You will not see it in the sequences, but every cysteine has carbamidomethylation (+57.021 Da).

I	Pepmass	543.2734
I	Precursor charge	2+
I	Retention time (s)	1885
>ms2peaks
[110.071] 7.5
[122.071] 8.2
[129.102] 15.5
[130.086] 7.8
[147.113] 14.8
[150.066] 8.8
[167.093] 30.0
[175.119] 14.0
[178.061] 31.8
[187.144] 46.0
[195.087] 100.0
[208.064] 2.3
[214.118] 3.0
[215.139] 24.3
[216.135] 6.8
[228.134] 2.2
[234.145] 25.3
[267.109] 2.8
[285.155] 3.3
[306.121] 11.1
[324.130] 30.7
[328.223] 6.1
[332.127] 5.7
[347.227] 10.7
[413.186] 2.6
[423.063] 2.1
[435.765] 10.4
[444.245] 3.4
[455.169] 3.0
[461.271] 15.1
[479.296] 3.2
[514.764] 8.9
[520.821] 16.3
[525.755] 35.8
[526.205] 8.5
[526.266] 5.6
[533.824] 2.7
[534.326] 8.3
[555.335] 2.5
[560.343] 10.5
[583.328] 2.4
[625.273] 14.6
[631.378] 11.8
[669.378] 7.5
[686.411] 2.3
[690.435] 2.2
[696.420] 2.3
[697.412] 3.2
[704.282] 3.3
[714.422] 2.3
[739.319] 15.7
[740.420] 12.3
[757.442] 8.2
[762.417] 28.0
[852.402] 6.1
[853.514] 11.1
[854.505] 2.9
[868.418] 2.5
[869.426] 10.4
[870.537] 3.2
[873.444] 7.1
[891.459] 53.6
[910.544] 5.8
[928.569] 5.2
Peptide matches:
1) GHEMAVNLSK 99%
Error: -1.2 ppm | Matched intensity: 59% | Bond coverage: 9 of 9 | Protein match: Translation initiation factor eIF2B subunit beta (EIF2B2, P49770) | Precursor neutral mass: 1084.532 Da | Stretches of unproven order: none
Peak labels: 110.071 (imm H), 129.102 (y1-H2O+), 130.086 (y1-NH3+), 147.113 (y1+), 167.093 (a2+), 195.087 (b2+), 214.118 (int. VN), 216.135 (y2-H2O+), 228.134 (int. NL), 234.145 (y2+), 267.109 (int. HE), 285.155 (int. AVN), 306.121 (b3-H2O+), 324.130 (b3+), 332.127 (int. EMA), 347.227 (y3+), 444.245 (y4-NH3+), 455.169 (b4+), 461.271 (y4+), 514.764 (y9++), 526.205 (b5+), 560.343 (y5+), 625.273 (b6+), 631.378 (y6+), 739.319 (b7+), 762.417 (y7+), 852.402 (b8+), 873.444 (y8-H2O+), 891.459 (y8+)

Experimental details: The sample was sourced from Homo sapiens. Frag. method: HCD.